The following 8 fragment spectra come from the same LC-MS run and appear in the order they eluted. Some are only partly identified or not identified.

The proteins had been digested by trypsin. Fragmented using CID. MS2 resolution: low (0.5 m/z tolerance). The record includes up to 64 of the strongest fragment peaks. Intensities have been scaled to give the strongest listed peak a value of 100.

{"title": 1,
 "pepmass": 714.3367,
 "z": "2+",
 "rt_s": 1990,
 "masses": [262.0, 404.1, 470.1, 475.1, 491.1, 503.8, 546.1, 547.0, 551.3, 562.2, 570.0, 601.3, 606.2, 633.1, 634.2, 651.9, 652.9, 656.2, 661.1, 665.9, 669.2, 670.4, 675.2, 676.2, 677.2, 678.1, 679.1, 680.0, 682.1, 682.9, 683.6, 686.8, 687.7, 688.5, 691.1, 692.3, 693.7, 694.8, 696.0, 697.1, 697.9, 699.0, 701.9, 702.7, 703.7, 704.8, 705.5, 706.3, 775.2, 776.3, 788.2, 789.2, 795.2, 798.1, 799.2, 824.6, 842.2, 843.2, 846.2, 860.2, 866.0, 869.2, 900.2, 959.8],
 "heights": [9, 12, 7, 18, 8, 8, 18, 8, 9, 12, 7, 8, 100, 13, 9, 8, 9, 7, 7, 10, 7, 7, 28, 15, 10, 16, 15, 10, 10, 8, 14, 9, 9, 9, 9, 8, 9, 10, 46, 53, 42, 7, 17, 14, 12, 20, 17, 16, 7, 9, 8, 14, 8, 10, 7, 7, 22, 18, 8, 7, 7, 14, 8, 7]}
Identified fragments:
- 491.1: y5+
- 562.2: y6+
- 633.1: y7+
- 775.2: y9+
- 846.2: y10+
- 795.2: b8+
- 705.5: precursor-H2O++
Best hit: SSEDYAAAAATATAK
Match probability: 70%

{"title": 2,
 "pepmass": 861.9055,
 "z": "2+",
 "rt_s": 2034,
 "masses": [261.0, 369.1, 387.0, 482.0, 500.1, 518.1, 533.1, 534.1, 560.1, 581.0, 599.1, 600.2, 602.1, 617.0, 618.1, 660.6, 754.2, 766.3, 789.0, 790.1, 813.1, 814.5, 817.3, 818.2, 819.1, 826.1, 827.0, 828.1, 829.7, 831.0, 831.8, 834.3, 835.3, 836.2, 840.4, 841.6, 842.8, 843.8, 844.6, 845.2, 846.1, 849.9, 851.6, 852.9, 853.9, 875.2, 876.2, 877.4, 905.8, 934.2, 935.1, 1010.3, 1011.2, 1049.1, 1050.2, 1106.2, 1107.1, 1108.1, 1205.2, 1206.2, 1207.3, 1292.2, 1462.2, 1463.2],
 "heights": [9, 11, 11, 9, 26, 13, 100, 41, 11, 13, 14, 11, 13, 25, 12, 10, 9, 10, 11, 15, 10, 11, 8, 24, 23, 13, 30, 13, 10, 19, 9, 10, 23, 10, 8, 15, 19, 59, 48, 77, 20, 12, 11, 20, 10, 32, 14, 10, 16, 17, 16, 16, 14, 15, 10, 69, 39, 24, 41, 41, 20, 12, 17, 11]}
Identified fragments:
- 261.0: y2+
- 560.1: y5+
- 790.1: y7+
- 934.2: y9+
- 1049.1: y10+
- 1106.2: y11+
- 1205.2: y12+
- 617.0: b6+
- 789.0: b8+
- 1292.2: b13+
- 599.1: b6-H2O+
- 852.9: precursor-H2O++
- 618.1: b6+ 13C
- 1050.2: y10+ 13C
- 1107.1: y11+ 13C
Best hit: DSTTIVGDGSTQ(deam)EAVNK
Match probability: 90%
Other contenders: DSTTIVGDGSTQEAVN(deam)K, 5%

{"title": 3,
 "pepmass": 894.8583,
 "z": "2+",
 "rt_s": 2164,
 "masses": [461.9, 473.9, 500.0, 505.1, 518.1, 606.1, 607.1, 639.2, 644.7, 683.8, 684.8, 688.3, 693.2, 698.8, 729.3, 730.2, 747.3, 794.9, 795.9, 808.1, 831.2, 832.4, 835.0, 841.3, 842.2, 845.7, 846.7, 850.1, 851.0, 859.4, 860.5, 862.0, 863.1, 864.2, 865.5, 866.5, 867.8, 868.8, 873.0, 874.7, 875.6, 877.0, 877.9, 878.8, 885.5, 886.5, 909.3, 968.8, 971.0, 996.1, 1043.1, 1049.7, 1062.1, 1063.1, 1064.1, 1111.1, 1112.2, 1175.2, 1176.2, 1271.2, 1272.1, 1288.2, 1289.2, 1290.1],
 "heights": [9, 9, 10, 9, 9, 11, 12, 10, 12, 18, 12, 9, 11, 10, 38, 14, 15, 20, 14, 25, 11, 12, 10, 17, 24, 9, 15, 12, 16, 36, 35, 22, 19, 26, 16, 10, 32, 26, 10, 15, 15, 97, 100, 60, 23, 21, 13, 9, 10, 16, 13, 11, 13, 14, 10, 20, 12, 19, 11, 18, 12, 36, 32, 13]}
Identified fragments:
- 505.1: y5+
- 606.1: y6+
- 693.2: y7+
- 808.1: y8+
- 909.3: y9+
- 996.1: y10+
- 1111.1: y11+
- 1271.2: y12+
- 729.3: y13++
- 518.1: b4+
- 500.0: b4-H2O+
- 862.0: b7-H2O+
- 885.5: precursor-H2O++
- 1112.2: y11+ 13C
- 1272.1: y12+ 13C
Best hit: EAMWC(cam)DSTN(deam)STTEAGK
Match probability: 95%

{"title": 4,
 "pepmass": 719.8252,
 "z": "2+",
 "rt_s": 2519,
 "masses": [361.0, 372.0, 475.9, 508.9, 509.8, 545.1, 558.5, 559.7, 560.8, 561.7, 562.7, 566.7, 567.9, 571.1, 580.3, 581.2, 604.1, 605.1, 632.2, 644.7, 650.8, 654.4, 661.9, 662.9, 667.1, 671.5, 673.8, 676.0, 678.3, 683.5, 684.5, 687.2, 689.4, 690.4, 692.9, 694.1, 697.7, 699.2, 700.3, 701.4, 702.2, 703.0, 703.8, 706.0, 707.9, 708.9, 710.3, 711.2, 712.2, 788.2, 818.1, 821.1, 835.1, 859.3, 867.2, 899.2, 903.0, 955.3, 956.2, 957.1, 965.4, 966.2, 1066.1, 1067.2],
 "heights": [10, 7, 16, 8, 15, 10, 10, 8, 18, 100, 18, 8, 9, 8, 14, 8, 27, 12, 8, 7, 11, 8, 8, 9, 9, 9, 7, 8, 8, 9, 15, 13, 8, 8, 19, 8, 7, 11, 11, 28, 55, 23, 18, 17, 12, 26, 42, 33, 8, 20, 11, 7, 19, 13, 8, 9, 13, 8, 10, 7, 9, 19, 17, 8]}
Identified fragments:
- 361.0: y3+
- 475.9: y4+
- 604.1: y5+
- 788.2: y7+
- 859.3: y8+
- 580.3: b5+
- 835.1: b8+
- 699.2: y6-H2O+
- 605.1: y5+ 13C
Best hit: SSEFEAAIQN(deam)GER
Match probability: 95%

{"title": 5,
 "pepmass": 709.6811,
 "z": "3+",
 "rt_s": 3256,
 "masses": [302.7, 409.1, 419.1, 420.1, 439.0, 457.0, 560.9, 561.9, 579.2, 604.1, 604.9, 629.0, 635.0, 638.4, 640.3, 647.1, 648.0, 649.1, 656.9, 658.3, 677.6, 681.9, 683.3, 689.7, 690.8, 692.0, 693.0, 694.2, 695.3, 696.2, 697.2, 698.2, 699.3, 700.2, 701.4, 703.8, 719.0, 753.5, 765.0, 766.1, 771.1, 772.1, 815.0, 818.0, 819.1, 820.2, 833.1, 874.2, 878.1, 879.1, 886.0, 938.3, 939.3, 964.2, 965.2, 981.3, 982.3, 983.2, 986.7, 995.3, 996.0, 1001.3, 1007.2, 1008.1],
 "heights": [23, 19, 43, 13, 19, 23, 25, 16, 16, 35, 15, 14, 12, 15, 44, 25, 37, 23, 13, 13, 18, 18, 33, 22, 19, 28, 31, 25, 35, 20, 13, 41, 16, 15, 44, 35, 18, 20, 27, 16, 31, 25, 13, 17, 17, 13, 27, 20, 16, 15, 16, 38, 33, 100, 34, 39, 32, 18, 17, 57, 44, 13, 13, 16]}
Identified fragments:
- 419.1: y3+
- 604.1: y5+
- 719.0: y6+
- 833.1: y7+
- 560.9: y9++
- 681.9: y11++
- 938.3: y16++
- 995.3: y17++
- 765.0: b7+
- 878.1: b8+
- 1007.2: b9+
- 648.0: b11++
- 1001.3: y8-H2O+
- 703.8: precursor-H2O+++
- 420.1: y3+ 13C
- 604.9: y5+ 13C
- 766.1: b7+ 13C
Best hit: HNEELAALETWNN(deam)GKPFR
Match probability: 85%
Other contenders: HNEELAALETWN(deam)NGKPFR, 10%

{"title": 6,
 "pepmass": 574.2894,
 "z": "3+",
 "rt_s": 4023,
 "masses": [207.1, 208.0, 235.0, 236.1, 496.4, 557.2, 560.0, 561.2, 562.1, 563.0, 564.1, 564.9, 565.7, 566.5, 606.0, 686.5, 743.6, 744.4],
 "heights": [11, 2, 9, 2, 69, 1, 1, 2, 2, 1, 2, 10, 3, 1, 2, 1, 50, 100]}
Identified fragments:
- 496.4: y14+++
- 235.0: b2+
- 207.1: a2+
- 561.2: a6+
- 744.4: b14++ or y14++
Best hit: SFPSGIEALADYVHSK
Match probability: 65%

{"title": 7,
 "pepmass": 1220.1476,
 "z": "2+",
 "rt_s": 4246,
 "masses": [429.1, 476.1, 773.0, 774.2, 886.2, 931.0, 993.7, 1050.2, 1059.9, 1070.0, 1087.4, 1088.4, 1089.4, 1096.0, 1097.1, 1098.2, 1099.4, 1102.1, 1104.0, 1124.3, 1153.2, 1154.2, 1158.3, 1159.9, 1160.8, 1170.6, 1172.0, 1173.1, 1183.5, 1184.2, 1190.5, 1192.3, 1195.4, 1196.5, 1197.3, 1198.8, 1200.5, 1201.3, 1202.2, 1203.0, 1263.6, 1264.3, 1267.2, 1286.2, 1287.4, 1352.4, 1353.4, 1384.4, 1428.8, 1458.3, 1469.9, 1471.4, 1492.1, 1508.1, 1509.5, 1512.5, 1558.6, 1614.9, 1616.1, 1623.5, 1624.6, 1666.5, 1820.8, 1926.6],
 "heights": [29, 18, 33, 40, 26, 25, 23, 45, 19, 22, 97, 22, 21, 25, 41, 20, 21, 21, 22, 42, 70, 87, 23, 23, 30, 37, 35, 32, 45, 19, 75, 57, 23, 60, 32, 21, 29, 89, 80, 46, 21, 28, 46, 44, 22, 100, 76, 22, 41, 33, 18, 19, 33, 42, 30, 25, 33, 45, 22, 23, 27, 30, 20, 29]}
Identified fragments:
- 773.0: y7+
- 886.2: y8+
- 1153.2: y11+
- 1352.4: y13+
- 1623.5: y16+
- 1926.6: y19+
- 1050.2: y21++
- 1099.4: y22++
- 931.0: b9+
- 1087.4: b11+
- 1158.3: b12+
- 1286.2: b13+
- 1666.5: b17+
- 1264.3: y12-NH3+
- 1088.4: b11+ 13C
- 1287.4: b13+ 13C
- 1353.4: y13+ 13C
- 1624.6: y16+ 13C
Best hit: LQVGN(deam)GFVDGVAQGPLINEAAIQK
Match probability: 70%

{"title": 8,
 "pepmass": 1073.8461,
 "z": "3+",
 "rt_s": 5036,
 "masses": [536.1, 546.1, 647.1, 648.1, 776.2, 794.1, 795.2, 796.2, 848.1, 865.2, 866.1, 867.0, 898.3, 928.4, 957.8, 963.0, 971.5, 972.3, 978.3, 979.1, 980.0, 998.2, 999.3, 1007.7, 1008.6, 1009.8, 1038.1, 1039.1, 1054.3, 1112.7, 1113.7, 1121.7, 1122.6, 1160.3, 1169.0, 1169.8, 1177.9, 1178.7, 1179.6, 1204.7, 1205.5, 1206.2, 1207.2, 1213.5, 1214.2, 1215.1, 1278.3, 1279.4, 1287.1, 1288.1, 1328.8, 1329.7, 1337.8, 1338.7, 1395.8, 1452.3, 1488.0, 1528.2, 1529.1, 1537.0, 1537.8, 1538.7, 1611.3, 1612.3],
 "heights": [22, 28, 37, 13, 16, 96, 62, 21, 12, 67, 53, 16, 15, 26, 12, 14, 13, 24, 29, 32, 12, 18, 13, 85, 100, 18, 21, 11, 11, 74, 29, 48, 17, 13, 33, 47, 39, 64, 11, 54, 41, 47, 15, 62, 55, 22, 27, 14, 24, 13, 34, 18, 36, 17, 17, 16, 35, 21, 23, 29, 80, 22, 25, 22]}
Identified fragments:
- 546.1: y5+
- 647.1: y6+
- 794.1: y7+
- 865.2: y8+
- 978.3: y9+
- 1038.1: b10+
- 957.8: b17++
- 1007.7: b18++
- 1121.7: b20++
- 1177.9: b21++
- 1213.5: b22++
- 1287.1: b23++
- 1337.8: b24++
- 1452.3: b26++
- 1488.0: b27++
- 1537.0: b28++
- 776.2: y7-H2O+
- 536.1: b5-H2O+
- 998.2: b18-H2O++
- 1169.0: b21-H2O++
- 1278.3: b23-NH3++ or b23-H2O++
- 648.1: y6+ 13C
- 795.2: y7+ 13C
- 1039.1: b10+ 13C
Best hit: TLSHDNTGPDPSWDVEYVEVIAFTDNAVK
Match probability: 90%